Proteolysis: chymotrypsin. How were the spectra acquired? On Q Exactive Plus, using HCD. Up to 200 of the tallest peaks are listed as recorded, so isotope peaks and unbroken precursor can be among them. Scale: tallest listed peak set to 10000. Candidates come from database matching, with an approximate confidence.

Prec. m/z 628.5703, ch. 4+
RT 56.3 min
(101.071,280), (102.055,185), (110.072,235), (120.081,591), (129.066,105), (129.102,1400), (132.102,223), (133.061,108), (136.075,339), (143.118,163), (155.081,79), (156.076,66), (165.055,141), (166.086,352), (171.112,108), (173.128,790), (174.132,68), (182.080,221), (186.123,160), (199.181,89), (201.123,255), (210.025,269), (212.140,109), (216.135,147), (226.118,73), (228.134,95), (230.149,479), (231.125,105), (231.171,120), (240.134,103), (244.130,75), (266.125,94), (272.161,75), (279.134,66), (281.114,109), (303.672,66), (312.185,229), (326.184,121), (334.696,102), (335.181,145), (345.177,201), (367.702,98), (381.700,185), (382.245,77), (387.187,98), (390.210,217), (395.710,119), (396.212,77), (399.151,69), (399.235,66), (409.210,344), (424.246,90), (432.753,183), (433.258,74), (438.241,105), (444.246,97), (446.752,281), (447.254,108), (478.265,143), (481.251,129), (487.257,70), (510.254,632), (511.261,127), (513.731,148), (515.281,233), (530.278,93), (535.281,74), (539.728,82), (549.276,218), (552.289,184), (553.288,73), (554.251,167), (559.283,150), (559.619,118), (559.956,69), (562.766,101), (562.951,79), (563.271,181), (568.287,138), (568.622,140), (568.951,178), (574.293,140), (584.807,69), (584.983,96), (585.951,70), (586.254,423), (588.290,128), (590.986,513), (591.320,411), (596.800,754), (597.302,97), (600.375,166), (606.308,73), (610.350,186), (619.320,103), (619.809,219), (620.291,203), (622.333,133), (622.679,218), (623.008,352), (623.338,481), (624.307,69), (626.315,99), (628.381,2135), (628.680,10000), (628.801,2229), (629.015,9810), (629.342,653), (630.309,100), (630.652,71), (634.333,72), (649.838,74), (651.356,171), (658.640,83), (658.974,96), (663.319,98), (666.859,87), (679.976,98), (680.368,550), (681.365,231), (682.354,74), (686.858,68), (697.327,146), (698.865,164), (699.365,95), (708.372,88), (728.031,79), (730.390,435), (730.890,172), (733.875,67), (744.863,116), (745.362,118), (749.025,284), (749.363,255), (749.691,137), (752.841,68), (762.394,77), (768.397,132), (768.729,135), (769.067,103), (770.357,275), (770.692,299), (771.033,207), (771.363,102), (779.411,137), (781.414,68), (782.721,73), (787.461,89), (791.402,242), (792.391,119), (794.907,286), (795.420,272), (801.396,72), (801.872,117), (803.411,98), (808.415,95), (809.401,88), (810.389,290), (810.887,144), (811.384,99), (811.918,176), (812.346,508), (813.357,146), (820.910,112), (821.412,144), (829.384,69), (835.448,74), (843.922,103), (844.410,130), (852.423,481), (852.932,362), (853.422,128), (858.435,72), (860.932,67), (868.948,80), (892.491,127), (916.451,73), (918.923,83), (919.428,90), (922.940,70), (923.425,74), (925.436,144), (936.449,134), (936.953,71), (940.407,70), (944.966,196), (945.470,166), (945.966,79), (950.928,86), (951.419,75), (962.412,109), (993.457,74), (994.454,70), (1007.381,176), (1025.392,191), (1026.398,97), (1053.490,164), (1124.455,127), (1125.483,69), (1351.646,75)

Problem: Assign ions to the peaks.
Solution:
y(1): 166.086
y(2): 281.114
y(3): 409.210
y(4): 510.254
y(5): 623.338
y(6): 680.368
y(7): 808.415
y(14)²⁺: 810.389
b(2): 216.135
b(4): 481.251
b(5): 552.289
b(6): 651.356
b(6)²⁺: 326.184
b(7): 779.411
b(7)²⁺: 390.210
b(8): 892.491
b(8)²⁺: 446.752
b(13)²⁺: 730.390
b(13)³⁺: 487.257
b(14)²⁺: 794.907
b(14)³⁺: 530.278
b(15)²⁺: 852.423
b(16)²⁺: 916.451
b(17)²⁺: 944.966
b(17)³⁺: 630.309
b(21)³⁺: 782.721
y(5)-NH3: 606.308
y(7)-NH3: 791.402
y(7)-H2O²⁺: 395.710
y(13)-H2O²⁺: 752.841
y(14)-H2O²⁺: 801.396
y(14)-NH3²⁺: 801.872
b(3)-H2O: 335.181
b(6)-NH3: 634.333
b(7)-NH3: 762.394
b(7)-NH3²⁺: 381.700
b(8)-NH3²⁺: 438.241
b(15)-NH3²⁺: 843.922
b(17)-NH3²⁺: 936.449
p-NH3⁴⁺: 624.307
GLT internal: 272.161
TKD internal: 345.177
PREGQ internal: 568.287
PREGQE internal: 697.327
imm. Q: 101.071
imm. E: 102.055
imm. H: 110.072
imm. F: 120.081
y(7)-H2O²⁺+i: 396.212
b(8)²⁺+i: 447.254
y(4)+i: 511.261
b(5)+i: 553.288
y(6)+i: 681.365
b(13)²⁺+i: 730.890
y(14)²⁺+i: 810.887
y(14)²⁺+2i: 811.384
b(15)²⁺+i: 852.932
b(17)-NH3²⁺+i: 936.953
b(17)²⁺+i: 945.470
b(17)²⁺+2i: 945.966

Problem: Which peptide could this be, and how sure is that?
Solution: SKHQAVQLPREGQEDQGLTKDF
Certainty: secure